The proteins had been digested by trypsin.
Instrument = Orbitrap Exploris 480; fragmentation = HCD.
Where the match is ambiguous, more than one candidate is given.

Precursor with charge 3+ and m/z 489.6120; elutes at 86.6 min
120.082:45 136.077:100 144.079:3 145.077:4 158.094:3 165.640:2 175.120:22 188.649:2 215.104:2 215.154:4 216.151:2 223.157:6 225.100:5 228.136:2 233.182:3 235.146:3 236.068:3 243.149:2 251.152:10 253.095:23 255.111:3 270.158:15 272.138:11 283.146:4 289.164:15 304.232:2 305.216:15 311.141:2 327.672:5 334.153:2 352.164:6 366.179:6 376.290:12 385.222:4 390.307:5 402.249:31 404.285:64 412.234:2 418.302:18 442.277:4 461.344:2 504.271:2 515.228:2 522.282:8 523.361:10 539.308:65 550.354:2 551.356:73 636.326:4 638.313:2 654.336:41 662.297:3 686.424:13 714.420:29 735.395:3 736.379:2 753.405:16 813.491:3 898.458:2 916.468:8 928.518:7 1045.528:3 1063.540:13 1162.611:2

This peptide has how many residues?
Peptide length = 9 residues.

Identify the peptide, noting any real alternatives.
[TMTpro]-VFYVDHINR, 99%

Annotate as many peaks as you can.
y1 (175.120), y2 (289.164), y3 (402.249), y4 (539.308), y4(2+) (270.158), y5 (654.336), y5(2+) (327.672), y6 (753.405), y7 (916.468), y8 (1063.540), b1 (404.285), b2 (551.356), b3 (714.420), b4 (813.491), b5 (928.518), y1-NH3 (158.094), y2-NH3 (272.138), y3-NH3 (385.222), y4-NH3 (522.282), y5-H2O (636.326), y6-H2O (735.395), y6-NH3 (736.379), y7-H2O (898.458), y8-H2O (1045.528), a1 (376.290), a2 (523.361), a3 (686.424), internal-VD (215.104), internal-HI-CO (223.157), internal-DH-CO (225.100), internal-IN (228.136), internal-HI (251.152), internal-DH (253.095), internal-FY-CO (283.146), internal-FY (311.141), internal-VDH (352.164), internal-DHI (366.179), internal-YVDH (515.228), imm F (120.082), imm Y (136.077), whole tag (305.216)